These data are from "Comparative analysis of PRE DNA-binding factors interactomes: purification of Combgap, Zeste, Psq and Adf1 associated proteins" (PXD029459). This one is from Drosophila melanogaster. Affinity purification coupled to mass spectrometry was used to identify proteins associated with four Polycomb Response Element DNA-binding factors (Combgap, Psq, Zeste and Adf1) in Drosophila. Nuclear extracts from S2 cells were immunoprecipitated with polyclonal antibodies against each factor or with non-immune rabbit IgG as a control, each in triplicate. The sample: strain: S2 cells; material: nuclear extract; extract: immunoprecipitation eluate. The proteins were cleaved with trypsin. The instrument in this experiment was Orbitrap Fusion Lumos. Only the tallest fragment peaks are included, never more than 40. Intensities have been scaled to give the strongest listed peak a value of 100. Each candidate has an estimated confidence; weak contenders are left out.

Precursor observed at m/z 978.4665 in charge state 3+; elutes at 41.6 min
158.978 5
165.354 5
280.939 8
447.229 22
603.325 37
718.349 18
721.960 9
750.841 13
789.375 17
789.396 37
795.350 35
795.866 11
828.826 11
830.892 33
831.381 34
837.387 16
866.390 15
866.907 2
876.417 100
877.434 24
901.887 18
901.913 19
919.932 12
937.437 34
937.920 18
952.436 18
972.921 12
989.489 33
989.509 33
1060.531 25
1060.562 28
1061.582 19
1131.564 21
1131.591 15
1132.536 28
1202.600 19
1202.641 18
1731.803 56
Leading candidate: AVM(+15.99)DPSAKPDGSSTSAAAAAAALSADGVANSR
Probability: 0.90
Chemical formula: C118H197N37O48S | Calculated monoisotopic mass: 2932.3832 Da | Mass error: -1.9 ppm | Intensity explained: 57% | Cleavages seen: 11 of 31 | Protein: Probable protein phosphatase CG10417 (CG10417, Q7K4Q5) | Precursor neutral mass: 2932.378 Da
Assigned peaks: 447.229 [y4+]; 603.325 [y6+]; 718.349 [y7+]; 750.841 [b16-H2O++]; 789.375 [y8+]; 795.350 [b17++]; 830.892 [b18++]; 866.390 [b19++]; 876.417 [y9+]; 901.913 [b20++]; 937.437 [b21++]; 989.509 [y10+]; 1060.531 [y11+]; 1131.564 [y12+]; 1202.600 [y13+]; 1731.803 [b19+]